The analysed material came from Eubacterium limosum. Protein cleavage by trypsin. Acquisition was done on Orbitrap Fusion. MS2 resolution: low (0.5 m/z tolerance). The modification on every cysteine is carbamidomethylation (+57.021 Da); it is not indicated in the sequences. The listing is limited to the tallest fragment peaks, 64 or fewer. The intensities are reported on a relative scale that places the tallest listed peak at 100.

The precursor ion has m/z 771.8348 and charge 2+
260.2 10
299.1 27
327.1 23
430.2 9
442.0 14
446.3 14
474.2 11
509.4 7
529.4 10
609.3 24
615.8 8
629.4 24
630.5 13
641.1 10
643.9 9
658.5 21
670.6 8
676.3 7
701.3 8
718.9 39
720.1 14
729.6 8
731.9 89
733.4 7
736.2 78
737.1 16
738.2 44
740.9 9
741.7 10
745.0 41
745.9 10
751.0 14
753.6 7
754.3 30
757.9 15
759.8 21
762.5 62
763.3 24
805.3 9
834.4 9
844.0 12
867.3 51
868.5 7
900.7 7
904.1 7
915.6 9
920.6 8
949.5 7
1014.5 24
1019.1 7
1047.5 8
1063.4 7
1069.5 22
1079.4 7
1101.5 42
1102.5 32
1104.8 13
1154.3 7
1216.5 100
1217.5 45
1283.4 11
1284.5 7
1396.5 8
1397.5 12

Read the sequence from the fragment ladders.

Precursor: m/z 771.8348; charge: 2+; neutral mass: 1541.655 Da.

y ladder, starting at 19.018 for water plus a proton, read from the C-terminus:
y2 260.2: +241.2 = a gap that could be K/Q + L/I
y ion 446.3: +186.1 = a gap that could be W, or A + D, or E + G, or S + V
y ion 609.3: +163.0 = Y
y ion 738.2: +128.9 = E
y ion 867.3: +129.1 = E
y ion 1014.5: +147.2 = F
y ion 1101.5: +87.0 = S
y ion 1216.5: +115.0 = D
Intact peptide (MH+) less the final y ion: 326.2 = maybe Y + Y

b ions in order from the N-terminus, measured from a proton (1.007):
b2 327.1: +326.1 = maybe Y + Y
b3 442.0: +114.9 = D
b5 676.3: +234.3 = a gap that could be A + Y, or F + S, or H + P, or M(+15.99) + S
b6 805.3: +129.0 = E
b ion 1154.3: +349.0 = a gap that could be W + Y
b ion 1283.4: +129.1 = E
b ion 1396.5: +113.1 = L/I
Remainder from the last b ion to MH+ minus water: 128.2 = K/Q

Joining the ladders at b 1154.3 and y 446.3: 56.9 = G

These singly charged ions give only part of the sequence: [326.1 Da]DSFEEYGEL(K/Q). L stands for leucine or isoleucine, which have the same mass.

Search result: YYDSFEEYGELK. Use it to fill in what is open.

YY weighs 326.127, for the gap of 326.1.
Calculated mass 1541.656 Da; observed 1541.655 Da.

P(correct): 99%
Ions assigned: y2 = 260.2; a2 = 299.1; b2 = 327.1; b3 = 442.0; y4 = 446.3; y5 = 609.3; b5 = 676.3; y6 = 738.2; p-H2O^2 = 762.5; b6 = 805.3; y7 = 867.3; y7 iso1 = 868.5; y8 = 1014.5; b8-H2O = 1079.4; y9 = 1101.5; y9 iso1 = 1102.5; b9 = 1154.3; y10 = 1216.5; y10 iso1 = 1217.5; b10 = 1283.4; b10 iso1 = 1284.5; b11 = 1396.5